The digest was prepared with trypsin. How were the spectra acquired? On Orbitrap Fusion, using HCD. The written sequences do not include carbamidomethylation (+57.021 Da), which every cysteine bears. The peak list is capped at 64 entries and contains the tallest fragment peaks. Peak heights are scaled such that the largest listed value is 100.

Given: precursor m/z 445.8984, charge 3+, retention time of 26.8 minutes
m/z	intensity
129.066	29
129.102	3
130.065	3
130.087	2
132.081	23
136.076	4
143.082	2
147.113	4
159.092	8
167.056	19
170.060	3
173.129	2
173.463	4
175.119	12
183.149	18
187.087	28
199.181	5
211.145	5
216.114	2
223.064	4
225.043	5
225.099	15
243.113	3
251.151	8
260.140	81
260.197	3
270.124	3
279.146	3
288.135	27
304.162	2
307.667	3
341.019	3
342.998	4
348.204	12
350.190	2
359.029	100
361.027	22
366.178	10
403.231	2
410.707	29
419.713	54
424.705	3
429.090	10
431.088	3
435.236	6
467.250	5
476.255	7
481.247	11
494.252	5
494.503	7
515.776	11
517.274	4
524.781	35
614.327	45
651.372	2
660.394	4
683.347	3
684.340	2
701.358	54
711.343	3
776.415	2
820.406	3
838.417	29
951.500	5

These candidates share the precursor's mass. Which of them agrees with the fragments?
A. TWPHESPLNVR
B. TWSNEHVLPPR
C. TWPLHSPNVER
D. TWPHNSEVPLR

TWPLHSPNVER (C). Matched ions (b and y): 5 for A, 3 for B, 13 for C and 5 for D.

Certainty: 0.98
Fragment assignments: {"immonium W": 159.092, "y1": 175.119, "internal-PL-CO": 183.149, "internal-PL": 211.145, "internal-HS": 225.099, "internal-LH": 251.151, "a2": 260.140, "b2-H2O": 270.124, "b2": 288.135, "y2": 304.162, "y5++": 307.667, "internal-PLH": 348.204, "y9+++": 350.190, "y3": 403.231, "y7-H2O++": 410.707, "y7++": 419.713, "internal-PLHS": 435.236, "y8-H2O++": 467.250, "y8++": 476.255, "y9-H2O++": 515.776, "y4": 517.274, "y9++": 524.781, "y5": 614.327, "y6-H2O": 683.347, "y6": 701.358, "y7-H2O": 820.406, "y7": 838.417, "y8": 951.500}